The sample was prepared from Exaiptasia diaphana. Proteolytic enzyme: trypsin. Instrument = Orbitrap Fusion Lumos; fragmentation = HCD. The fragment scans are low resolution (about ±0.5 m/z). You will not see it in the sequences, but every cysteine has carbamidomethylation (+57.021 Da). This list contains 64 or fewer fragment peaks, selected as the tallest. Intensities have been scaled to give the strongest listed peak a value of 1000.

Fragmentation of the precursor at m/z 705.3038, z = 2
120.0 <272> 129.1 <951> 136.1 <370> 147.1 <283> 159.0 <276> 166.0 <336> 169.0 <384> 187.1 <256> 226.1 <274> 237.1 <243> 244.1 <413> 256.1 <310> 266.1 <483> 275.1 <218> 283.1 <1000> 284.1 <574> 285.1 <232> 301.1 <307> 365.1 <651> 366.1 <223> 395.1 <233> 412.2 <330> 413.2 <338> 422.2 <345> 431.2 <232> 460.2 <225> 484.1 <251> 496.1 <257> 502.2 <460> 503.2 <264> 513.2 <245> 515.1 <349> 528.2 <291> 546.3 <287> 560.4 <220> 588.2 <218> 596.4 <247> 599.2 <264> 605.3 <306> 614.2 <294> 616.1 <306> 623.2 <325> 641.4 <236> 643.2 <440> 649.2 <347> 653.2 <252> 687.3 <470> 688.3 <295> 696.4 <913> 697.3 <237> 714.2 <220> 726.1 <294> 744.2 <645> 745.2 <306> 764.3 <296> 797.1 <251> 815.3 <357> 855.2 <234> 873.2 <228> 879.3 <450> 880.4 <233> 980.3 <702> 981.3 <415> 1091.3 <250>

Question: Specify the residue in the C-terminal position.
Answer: Phenylalanine, F.

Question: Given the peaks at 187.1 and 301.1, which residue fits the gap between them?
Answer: The residue matching the gap of 114.0 is asparagine (N), residue mass 114.0.

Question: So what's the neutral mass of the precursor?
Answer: 1408.593 Da [(m/z − 1.00728) × 2].

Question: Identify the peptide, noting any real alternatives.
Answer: EGNETDDFHKAF
Posterior probability: 99%

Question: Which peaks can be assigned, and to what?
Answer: 120.0 [imm F], 159.0 [a2], 166.0 [y1], 169.0 [b2-H2O], 187.1 [b2], 237.1 [y2], 283.1 [b3-H2O], 301.1 [b3], 365.1 [y3], 366.1 [y3 M+1], 484.1 [y4-H2O], 502.2 [y4], 513.2 [b5-H2O], 546.3 [y9-H2O 2+], 649.2 [y5], 696.4 [p-H2O 2+], 764.3 [y6], 879.3 [y7], 880.4 [y7 M+1], 980.3 [y8], 981.3 [y8 M+1]